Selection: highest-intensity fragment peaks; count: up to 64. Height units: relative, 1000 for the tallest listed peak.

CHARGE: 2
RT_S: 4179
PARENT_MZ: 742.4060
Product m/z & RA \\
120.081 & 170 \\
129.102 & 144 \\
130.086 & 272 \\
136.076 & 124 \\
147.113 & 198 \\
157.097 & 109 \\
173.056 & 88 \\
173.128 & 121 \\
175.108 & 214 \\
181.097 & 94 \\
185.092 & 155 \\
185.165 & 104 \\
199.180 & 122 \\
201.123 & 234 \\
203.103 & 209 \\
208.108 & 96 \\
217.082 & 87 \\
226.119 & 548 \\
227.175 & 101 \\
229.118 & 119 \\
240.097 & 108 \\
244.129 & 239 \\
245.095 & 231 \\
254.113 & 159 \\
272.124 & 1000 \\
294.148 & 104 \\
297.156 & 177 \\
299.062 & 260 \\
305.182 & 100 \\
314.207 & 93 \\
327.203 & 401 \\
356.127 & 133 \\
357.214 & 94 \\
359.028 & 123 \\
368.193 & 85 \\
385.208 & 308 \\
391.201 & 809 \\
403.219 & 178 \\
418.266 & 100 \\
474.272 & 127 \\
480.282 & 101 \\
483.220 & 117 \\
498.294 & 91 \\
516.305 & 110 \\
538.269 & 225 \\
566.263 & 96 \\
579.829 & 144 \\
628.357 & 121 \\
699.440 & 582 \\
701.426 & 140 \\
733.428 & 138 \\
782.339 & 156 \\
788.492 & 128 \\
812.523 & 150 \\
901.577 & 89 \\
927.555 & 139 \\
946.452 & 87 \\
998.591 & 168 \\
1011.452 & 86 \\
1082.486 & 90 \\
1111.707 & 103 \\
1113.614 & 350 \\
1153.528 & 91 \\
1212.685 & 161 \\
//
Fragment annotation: y1-H2O at 129.102, y1-NH3 at 130.086, y1 at 147.113, b2 at 173.056, a3 at 244.129, b3-H2O at 254.113, b3 at 272.124, y3 at 305.182, int(VVDA) at 385.208, y4 at 418.266, y7 at 699.440, y8 at 812.523, y9 at 927.555, y10 at 998.591, y11 at 1113.614, y12 at 1212.685
Likeliest peptide: N[Deamidated]GVVDADIPALLGTK (prob. 95%)
Modified residues: deamidation on N1; Chemical formula: C65H110N16O23; Calculated monoisotopic mass: 1482.7930 Da; Mass error: +3.0 ppm; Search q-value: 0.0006; Organism: Homo sapiens; Observed mass: 1482.797 Da; Residues the ladder does not order: N1-G2, P9-L11, G13-T14

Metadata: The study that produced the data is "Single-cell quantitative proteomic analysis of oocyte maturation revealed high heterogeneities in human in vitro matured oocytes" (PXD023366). Species sampled: Homo sapiens. Sample conditions: material: oocyte (single cell); time: metaphase II; treatment: in vitro maturation. The proteins underwent trypsin digestion. These are HCD spectra acquired on Q Exactive HF.